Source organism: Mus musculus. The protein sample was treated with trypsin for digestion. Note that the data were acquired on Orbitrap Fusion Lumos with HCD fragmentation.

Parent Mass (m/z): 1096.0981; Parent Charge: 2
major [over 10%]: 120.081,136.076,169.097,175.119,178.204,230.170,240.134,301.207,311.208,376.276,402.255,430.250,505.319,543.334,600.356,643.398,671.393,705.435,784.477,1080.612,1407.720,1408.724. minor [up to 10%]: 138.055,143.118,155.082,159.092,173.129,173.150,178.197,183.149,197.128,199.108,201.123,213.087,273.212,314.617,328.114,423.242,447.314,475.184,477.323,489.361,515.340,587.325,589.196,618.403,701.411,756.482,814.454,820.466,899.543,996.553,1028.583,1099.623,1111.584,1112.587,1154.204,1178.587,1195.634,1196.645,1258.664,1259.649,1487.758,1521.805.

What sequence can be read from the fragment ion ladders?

A neutral mass of 2190.182 Da follows from the precursor at m/z 1096.0981 with charge 2+.

y ladder, read from the C-terminal end, beginning with water plus a proton (19.018):
y1 376.276: +357.258 = K(+229.16)
y2 505.319: +129.043 = E
y3 618.403: +113.084 = L/I
y4 705.435: +87.032 = S
y5 820.466: +115.031 = D
y7 1080.612: +260.146 = tentatively F + L/I, order unknown
y8 1195.634: +115.022 = D
y10 1407.720: +212.086 = tentatively D + P, order unknown
MH+ - last y ion: 783.47 = a stretch of undetermined residues

In the b series, reading runs from the N-terminus and begins at a proton (1.007):
b1 301.207: +300.200 = A with the terminal +229.16
b2 430.250: +129.043 = E
b3 543.334: +113.084 = L/I
b4 600.356: +57.022 = G
b5 671.393: +71.037 = A
b6 784.477: +113.084 = L/I
b8 996.553: +212.076 = tentatively D + P, order unknown
b9 1111.584: +115.031 = D

Combined: (+229.16)-AELGAL<gap 212.076>D<gap 260.146>DSLEK(+229.16). These steps give only the mass of each gap. L stands for leucine or isoleucine, which have the same mass.

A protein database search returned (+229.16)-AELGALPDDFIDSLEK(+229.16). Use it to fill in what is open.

Gap 212.076 -> PD (212.080)
Gap 260.146 -> FI (260.152)
The peptide's calculated mass is 2190.183 Da.

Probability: 0.99
Fragment annotation: immonium F (120.081), internal-SL-28 (173.129), internal-SL (201.123), internal-PD (213.087), cleaved tag (230.170), a1 (273.212), b1 (301.207), internal-PDD (328.114), y1 (376.276), a2 (402.255), b2 (430.250), internal-PDDF (475.184), y2 (505.319), a3 (515.340), b3 (543.334), b4 (600.356), y3 (618.403), a5 (643.398), b5 (671.393), y4 (705.435), a6 (756.482), b6 (784.477), y5 (820.466), b8 (996.553), y7 (1080.612), b9 (1111.584), b9 isotope (1112.587), y8 (1195.634), y8 isotope (1196.645), y10 (1407.720), y10 isotope (1408.724)